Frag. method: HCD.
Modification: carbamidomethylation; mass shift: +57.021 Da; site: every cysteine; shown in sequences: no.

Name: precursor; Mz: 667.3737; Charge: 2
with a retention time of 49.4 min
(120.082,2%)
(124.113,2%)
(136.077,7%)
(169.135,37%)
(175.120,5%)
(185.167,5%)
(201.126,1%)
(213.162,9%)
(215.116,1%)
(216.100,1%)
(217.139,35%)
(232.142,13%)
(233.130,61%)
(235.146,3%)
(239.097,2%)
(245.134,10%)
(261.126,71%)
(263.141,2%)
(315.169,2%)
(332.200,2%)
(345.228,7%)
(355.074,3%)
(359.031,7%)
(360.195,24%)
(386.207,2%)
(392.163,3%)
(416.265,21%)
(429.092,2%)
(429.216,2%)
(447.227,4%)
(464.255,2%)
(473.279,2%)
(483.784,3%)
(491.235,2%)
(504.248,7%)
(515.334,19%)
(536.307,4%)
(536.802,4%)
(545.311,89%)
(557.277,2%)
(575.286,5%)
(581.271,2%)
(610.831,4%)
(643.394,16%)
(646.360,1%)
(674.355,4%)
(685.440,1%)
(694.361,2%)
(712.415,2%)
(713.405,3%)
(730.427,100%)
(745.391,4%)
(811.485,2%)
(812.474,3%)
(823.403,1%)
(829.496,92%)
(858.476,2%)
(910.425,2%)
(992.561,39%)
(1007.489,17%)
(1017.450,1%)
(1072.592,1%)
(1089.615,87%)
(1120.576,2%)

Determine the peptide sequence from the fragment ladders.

Precursor: m/z 667.3737; charge: 2+; neutral mass: 1332.733 Da.

y ladder as read from the C-terminus, with water plus a proton (19.018) as the base:
y1 175.120: +156.102 = R
y2 232.142: +57.022 = G
y3 345.228: +113.086 = L/I
y4 416.265: +71.037 = A
y5 515.334: +99.069 = V
y6 643.394: +128.060 = Q
y7 730.427: +87.033 = S
y8 829.496: +99.069 = V
y9 992.561: +163.065 = Y
y10 1089.615: +97.054 = P
Mass difference, last y ion to MH+: 244.13 = perhaps F + P, or L/I + M (order unknown)

Combined: <gap 244.13>PYVSQVALGR. These steps give only the mass of each gap. Mass does not tell L from I, so L stands for either.

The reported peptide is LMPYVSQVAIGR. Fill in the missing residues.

The gap of 244.13 is LM, calculated 244.125.
Calculated mass 1332.722 Da; observed 1332.733 Da.

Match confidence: 0.99
Assigned peaks:
136.077  immonium Y
175.120  y1
215.116  y2-NH3
216.100  int SQ
217.139  a2
232.142  y2
233.130  int PY-CO
235.146  int YV-CO
245.134  b2
261.126  int PY
263.141  int YV
315.169  int VSQ
345.228  y3
360.195  int PYV
386.207  int SQVA
416.265  y4
447.227  int PYVS
491.235  int MPYV
515.334  y5
536.307  y10-H2O 2+
536.802  y10-NH3 2+
545.311  y10 2+
575.286  int PYVSQ
610.831  y11 2+
643.394  y6
674.355  int PYVSQV
712.415  y7-H2O
713.405  y7-NH3
730.427  y7
811.485  y8-H2O
812.474  y8-NH3
829.496  y8
992.561  y9
1072.592  y10-NH3
1089.615  y10